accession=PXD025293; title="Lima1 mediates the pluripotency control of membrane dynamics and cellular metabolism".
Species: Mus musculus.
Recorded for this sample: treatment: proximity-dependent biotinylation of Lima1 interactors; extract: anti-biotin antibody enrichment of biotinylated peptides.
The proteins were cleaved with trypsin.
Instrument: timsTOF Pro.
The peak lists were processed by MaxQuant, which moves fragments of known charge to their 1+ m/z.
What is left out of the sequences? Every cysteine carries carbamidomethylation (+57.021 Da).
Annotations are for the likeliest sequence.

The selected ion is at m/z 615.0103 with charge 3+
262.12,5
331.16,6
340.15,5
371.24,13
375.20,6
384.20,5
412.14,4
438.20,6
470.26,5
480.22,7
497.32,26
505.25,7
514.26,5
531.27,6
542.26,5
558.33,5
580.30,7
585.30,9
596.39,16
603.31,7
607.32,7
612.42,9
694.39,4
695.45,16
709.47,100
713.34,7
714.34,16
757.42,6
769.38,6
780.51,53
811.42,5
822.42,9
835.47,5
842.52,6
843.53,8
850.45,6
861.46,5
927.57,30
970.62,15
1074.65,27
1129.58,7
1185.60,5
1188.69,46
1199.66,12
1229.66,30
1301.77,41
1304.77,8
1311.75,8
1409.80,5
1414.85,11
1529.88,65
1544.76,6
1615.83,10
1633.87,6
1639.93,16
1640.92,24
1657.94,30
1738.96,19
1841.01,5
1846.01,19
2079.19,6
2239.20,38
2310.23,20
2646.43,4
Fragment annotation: 371.24 y3 +PVR; 612.42 y5 +LK; 709.47 y6 +P; 780.51 y7 +A; 927.57 y8 +F; 1074.65 y9 +F; 1188.69 y10 +N; 1301.77 y11 +I; 1414.85 y12 +I; 1529.88 y13 +D; 1657.94 y14 +Q; 542.26 b5; 769.38 b7 +IN; 1639.93 y14-H2O; 1640.92 y14-NH3; 412.14 b4-NH3; 262.12 internal NF; 375.20 internal INF
Best hit: NAQDIINFFAPLKPVR - firm
Modifications: none; Precursor error: -3.3 ppm; Matched intensity: 53%; Bonds covered: 11 of 15; Species: Mus musculus; Precursor neutral mass: 1842.009 Da; Cleavage: one end was not made by the enzyme; Stretches of unproven order: N1-A2, L12-K13, P14-R16